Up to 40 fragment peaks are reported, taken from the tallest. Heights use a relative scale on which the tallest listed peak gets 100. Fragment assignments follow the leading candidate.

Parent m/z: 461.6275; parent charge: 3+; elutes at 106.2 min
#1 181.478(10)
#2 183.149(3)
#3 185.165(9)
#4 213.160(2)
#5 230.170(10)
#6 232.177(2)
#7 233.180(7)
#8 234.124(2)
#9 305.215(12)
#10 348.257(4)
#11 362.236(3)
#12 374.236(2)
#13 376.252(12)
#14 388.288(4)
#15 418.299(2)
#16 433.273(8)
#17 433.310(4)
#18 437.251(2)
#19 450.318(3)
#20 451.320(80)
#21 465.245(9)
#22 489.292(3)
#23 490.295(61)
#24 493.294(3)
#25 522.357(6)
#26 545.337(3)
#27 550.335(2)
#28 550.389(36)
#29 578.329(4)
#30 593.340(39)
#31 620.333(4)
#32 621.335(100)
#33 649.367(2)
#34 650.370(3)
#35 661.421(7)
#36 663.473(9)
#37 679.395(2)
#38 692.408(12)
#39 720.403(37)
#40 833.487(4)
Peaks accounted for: 185.165 [internal VL-CO] | 213.160 [internal VL] | 305.215 [tag ion] | 348.257 [a1] | 376.252 [b1] | 433.273 [b2] | 433.310 [y1-H2O] | 451.320 [y1] | 490.295 [b3] | 550.389 [y2] | 593.340 [a4] | 621.335 [b4] | 663.473 [y3] | 692.408 [a5] | 720.403 [b5] | 833.487 [b6]
Interpretation: [TMTpro]-AGGMVLVK[TMTpro]
Confidence in the match: firm, 99%
Could also be: none
Molecular formula: C50[13C]14H113N11[15N]4O15S
Monoisotopic mass: 1381.8612 Da
Error: -0.4 ppm
Share of listed intensity explained: 81%
Neutral mass: 1381.861 Da

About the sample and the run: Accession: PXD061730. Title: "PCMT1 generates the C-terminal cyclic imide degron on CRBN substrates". Species in the dataset: Homo sapiens and Mus musculus. Conditions of this sample: run type: fraction series; material: hippocampus; tmt channels: wild type and Crbn knockout mice (4 each); fraction: 4. The protease used was trypsin. The fragmentation method was HCD, and the measurements were made on Orbitrap Eclipse.